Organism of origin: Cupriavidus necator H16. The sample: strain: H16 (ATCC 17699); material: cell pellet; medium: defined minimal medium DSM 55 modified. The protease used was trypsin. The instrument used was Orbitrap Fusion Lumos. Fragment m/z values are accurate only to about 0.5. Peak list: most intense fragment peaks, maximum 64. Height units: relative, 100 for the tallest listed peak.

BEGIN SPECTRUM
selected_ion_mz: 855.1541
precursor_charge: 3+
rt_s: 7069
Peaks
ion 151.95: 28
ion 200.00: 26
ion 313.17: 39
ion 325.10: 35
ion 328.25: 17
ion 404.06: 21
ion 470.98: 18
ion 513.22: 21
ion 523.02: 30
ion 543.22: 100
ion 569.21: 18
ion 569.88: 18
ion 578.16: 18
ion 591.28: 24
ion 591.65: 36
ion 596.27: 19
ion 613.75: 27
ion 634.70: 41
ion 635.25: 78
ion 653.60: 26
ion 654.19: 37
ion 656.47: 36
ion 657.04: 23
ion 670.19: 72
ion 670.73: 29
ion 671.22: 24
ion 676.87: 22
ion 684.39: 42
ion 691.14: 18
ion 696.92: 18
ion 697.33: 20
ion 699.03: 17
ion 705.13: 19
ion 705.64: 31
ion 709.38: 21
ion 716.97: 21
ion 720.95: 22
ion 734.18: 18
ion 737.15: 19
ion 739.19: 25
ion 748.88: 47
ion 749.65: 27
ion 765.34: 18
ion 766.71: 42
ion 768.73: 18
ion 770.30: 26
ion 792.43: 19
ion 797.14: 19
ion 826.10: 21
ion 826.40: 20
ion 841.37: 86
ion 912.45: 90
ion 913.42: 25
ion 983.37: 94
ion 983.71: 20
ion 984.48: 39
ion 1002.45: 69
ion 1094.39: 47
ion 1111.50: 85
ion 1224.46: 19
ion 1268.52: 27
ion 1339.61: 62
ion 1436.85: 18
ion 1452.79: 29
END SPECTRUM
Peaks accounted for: 200.00 -> b2+ | 313.17 -> b3+ | 543.22 -> y5+ | 578.16 -> b11++ | 635.25 -> b12++ | 670.19 -> b13++ | 697.33 -> b7-NH3+ | 705.13 -> y14++ | 770.30 -> y7+ | 826.10 -> y16++ | 841.37 -> y8+ | 912.45 -> y9+ | 983.37 -> y10+ | 1111.50 -> y11+ | 1224.46 -> y12+ | 1268.52 -> b12+ | 1339.61 -> b13+ | 1452.79 -> b14+
Candidates, best first:
#1 KALSAKDAQELLAIQAAAVQPVAEK - firm, 99%
Modified residues: none
Monoisotopic mass: 2562.4381 Da
Precursor error: +0.9 ppm
Intensity explained: 43%
Source protein: Phasin (phaP1, Q0KBV4)
Location: 54-78
Protein's organism: Cupriavidus necator
Precursor neutral mass: 2562.440 Da